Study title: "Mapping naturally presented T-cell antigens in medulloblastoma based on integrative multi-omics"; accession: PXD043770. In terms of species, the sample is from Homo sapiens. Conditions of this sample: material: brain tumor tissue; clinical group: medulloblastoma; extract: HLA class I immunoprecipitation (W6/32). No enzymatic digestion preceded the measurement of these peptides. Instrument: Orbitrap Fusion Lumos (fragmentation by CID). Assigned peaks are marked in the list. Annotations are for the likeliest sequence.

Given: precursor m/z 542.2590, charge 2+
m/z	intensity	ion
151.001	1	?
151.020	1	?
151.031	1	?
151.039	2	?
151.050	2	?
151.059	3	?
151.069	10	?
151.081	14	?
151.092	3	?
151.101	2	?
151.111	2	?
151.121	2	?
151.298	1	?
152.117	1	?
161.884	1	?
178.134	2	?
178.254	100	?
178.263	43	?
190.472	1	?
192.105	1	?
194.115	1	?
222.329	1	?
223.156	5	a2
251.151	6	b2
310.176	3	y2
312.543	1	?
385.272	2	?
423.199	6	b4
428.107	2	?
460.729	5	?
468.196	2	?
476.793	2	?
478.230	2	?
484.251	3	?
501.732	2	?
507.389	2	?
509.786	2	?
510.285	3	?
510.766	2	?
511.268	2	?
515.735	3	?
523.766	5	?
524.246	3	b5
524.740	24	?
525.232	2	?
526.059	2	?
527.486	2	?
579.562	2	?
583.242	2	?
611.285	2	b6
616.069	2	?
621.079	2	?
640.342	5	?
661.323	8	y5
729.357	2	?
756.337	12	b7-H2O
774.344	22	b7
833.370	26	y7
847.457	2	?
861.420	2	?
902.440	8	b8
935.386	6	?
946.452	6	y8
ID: HIGDTSYKY (99%)
Elemental formula: C49H70N12O16
Cleavages seen: 7 of 8
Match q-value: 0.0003
Protein match: Zinc finger protein 430 (ZNF430, Q9H8G1)
Protein positions: 507-515